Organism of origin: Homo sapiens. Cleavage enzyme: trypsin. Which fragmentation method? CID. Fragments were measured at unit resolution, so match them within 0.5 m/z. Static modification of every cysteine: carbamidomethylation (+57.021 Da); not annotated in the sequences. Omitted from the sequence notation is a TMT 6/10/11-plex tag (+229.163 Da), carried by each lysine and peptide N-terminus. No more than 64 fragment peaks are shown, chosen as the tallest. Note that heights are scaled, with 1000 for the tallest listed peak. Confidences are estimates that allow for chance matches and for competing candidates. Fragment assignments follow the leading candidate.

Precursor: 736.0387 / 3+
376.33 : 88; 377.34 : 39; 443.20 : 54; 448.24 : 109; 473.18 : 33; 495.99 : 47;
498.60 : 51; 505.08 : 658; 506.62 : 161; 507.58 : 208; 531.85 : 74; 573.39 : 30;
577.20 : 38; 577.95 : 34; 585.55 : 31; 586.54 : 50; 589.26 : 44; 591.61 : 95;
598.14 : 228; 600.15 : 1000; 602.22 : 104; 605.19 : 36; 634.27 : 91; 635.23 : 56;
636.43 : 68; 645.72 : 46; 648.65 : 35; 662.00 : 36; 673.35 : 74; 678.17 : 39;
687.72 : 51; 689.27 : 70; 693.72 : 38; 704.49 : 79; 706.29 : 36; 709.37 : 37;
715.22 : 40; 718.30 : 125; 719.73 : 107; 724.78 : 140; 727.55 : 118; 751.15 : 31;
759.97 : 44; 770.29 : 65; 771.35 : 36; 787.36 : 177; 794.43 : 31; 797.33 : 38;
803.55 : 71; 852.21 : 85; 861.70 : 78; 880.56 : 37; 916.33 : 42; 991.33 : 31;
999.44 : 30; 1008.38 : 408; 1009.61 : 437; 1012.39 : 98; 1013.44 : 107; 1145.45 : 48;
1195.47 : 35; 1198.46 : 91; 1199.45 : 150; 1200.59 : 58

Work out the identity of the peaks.
376.33: y1
448.24: b2
505.08: y2
506.62: b7^2+
598.14: y7^2+
600.15: b8^2+
634.27: y3
770.29: b5
771.35: b5 13C
787.36: b11^2+
797.33: y4
1008.38: y6
1012.39: b7
1198.46: b8

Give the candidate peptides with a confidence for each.
- M(ox)APPQNQWPNYEEK (very high, 99%)